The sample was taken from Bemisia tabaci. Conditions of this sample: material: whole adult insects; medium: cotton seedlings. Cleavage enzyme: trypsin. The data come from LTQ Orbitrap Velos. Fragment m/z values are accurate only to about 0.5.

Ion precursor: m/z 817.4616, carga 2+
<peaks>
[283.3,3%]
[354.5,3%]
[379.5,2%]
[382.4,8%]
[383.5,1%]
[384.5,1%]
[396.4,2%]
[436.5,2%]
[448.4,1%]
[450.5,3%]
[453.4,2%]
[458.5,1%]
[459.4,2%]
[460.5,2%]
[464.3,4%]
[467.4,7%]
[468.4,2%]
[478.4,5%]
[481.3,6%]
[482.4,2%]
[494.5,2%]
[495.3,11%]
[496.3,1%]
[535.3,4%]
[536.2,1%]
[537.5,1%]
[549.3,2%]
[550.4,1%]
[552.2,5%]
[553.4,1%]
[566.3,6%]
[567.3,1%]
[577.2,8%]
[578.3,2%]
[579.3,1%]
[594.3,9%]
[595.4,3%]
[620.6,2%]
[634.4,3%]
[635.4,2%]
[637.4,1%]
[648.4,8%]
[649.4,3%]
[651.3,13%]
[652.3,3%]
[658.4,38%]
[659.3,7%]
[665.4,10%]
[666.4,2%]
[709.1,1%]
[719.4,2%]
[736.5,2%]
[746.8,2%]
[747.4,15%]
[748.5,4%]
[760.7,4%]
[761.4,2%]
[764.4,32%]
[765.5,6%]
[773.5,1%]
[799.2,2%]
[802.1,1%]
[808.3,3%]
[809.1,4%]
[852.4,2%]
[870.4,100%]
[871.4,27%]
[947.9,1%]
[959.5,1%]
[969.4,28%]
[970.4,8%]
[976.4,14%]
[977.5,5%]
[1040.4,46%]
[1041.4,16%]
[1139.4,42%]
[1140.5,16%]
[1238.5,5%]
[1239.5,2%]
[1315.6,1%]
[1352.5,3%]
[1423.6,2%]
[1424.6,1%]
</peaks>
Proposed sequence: LPANVVAVPDPIETAK
Confidence in the match: 0.99
Matched intensity: 78%
Cleavages seen: 6 of 15
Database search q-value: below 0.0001
Protein's organism: Bemisia tabaci
Precursor neutral mass: 1632.909 Da
Explained peaks:
467.4  a5
495.3  b5
496.3  b5 M+1
566.3  a6
577.2  b6-NH3
578.3  b6-NH3 M+1
594.3  b6
595.4  b6 M+1
648.4  b7-NH3
649.4  b7-NH3 M+1
658.4  y6
659.3  y6 M+1
665.4  b7
666.4  b7 M+1
747.4  b8-NH3
748.5  b8-NH3 M+1
764.4  b8
765.5  b8 M+1
870.4  y8
871.4  y8 M+1
969.4  y9
970.4  y9 M+1
976.4  b10
977.5  b10 M+1
1040.4  y10
1041.4  y10 M+1
1139.4  y11
1140.5  y11 M+1
1315.6  b13